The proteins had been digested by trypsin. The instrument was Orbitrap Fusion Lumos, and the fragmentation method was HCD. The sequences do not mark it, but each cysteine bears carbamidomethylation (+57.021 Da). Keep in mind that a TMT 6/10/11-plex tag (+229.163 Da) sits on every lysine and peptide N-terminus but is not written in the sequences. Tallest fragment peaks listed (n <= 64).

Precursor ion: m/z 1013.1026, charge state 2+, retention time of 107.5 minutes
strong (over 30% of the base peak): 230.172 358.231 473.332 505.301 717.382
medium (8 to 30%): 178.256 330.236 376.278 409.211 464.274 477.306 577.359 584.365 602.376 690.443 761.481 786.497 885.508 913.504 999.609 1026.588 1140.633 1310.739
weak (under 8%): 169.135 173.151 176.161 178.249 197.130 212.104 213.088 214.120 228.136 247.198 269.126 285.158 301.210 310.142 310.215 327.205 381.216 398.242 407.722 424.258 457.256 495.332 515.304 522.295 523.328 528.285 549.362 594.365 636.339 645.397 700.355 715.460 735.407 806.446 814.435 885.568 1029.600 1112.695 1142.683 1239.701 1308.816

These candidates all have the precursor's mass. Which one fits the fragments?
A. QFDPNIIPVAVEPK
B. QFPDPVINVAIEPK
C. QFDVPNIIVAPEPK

Select B (QFPDPVINVAIEPK).

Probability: 99%
Annotation: 169.135 [int(PV-CO)] | 197.130 [int(PV)] | 213.088 [int(PD)] | 214.120 [int(NV)] | 228.136 [int(IN)] | 230.172 [whole tag] | 285.158 [int(NVA)] | 310.142 [int(PDP)] | 310.215 [int(PVI)] | 327.205 [int(VIN)] | 330.236 [a1] | 358.231 [b1] | 376.278 [y1] | 398.242 [int(INVA)] | 409.211 [int(PDPV)] | 424.258 [int(PVIN)] | 473.332 [y2] | 477.306 [a2] | 505.301 [b2] | 522.295 [int(PDPVI)] | 523.328 [int(PVINV)] | 584.365 [y3-H2O] | 594.365 [int(PVINVA)] | 602.376 [y3] | 636.339 [int(PDPVIN)] | 700.355 [b4-NH3] | 715.460 [y4] | 717.382 [b4] | 786.497 [y5] | 814.435 [b5] | 885.508 [a6] | 885.568 [y6] | 913.504 [b6] | 999.609 [y7] | 1026.588 [b7] | 1112.695 [y8] | 1140.633 [b8] | 1239.701 [b9] | 1308.816 [y10] | 1310.739 [b10]